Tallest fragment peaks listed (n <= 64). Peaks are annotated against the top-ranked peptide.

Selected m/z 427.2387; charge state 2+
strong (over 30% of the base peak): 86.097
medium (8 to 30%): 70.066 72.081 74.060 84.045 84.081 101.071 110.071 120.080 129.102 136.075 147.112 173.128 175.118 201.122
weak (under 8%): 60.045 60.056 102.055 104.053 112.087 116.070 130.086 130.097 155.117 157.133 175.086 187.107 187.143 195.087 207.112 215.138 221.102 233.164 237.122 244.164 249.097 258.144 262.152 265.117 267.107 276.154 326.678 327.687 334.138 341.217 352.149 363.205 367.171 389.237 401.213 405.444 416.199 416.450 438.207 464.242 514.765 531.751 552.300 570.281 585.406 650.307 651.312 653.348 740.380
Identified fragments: 147.112 is y1 +K, 276.154 is y2 +E, 389.237 is y3 +L, 552.300 is y4 +Y, 653.348 is y5 +T, 740.380 is y6 +S, 201.122 is b2 +LS, 129.102 is y1-H2O, 130.086 is y1-NH3, 258.144 is y2-H2O, 173.128 is a2, 237.122 is int TY-CO, 265.117 is int TY, 334.138 is int STY-H2O, 352.149 is int STY, 60.045 is immonium S, 74.060 is immonium T, 84.045 is immonium E-H2O, 84.081 is immonium K-NH3, 86.097 is immonium L/I, 102.055 is immonium E, 136.075 is immonium Y
Best match: LSTYLEK (very strong, 99%)
PTMs: none | Calculated monoisotopic mass: 852.4593 Da | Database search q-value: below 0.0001 | Stretches of unproven order: none

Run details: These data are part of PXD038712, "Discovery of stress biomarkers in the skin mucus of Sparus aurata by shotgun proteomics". The sample was obtained from Sparus aurata. Conditions of this sample: material: skin mucus; treatment: hypoxia. The sample was digested using trypsin. The spectra were recorded on Q Exactive.